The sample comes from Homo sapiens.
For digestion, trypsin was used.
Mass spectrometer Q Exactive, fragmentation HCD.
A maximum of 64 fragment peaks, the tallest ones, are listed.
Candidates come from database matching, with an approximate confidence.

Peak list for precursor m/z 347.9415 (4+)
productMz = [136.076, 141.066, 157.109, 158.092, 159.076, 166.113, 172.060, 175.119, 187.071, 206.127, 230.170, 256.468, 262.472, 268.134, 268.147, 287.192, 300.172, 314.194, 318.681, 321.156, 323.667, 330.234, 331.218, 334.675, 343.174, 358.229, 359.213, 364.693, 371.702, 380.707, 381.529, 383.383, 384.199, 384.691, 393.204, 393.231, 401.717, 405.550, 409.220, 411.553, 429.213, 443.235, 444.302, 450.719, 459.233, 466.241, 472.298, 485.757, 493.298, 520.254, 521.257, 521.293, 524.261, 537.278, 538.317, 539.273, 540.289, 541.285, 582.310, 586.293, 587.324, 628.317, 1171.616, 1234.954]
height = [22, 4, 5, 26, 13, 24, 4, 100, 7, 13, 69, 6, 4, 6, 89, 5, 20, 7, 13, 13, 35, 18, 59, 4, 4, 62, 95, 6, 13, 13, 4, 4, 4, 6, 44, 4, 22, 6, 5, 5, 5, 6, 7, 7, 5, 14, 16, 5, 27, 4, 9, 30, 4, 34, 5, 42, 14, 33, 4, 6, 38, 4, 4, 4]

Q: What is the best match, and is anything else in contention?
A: (+229.16)-ELDGERERR (0.95)

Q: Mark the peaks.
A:
y1-H2O 157.109
y1-NH3 158.092
internal-GE-CO 159.076
y2²⁺ 166.113
y1 175.119
internal-GE 187.071
y4³⁺ 206.127
intact tag 230.170
y6³⁺ 268.147
y4-NH3²⁺ 300.172
y2-NH3 314.194
y2 331.218
internal-GER 343.174
b1 359.213
y5-NH3²⁺ 364.693
y6-NH3²⁺ 393.204
y6²⁺ 401.717
b8³⁺ 405.550
y3-NH3 443.235
a2 444.302
y7-NH3²⁺ 450.719
y7²⁺ 459.233
b2 472.298
b7-NH3²⁺ 521.257
b3 587.324

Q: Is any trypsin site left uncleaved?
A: Uncut after R6 and R8; total 2.

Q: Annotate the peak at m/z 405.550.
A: The ion b8³⁺ gives the peak at m/z 405.550; it corresponds to the first 8 residues (ELDGERER), charge 3+.

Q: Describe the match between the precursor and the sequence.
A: The m/z should be 347.9415 in theory, so the error is -0.1 ppm.

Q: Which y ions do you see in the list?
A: y1, y2, y4, y6 and y7.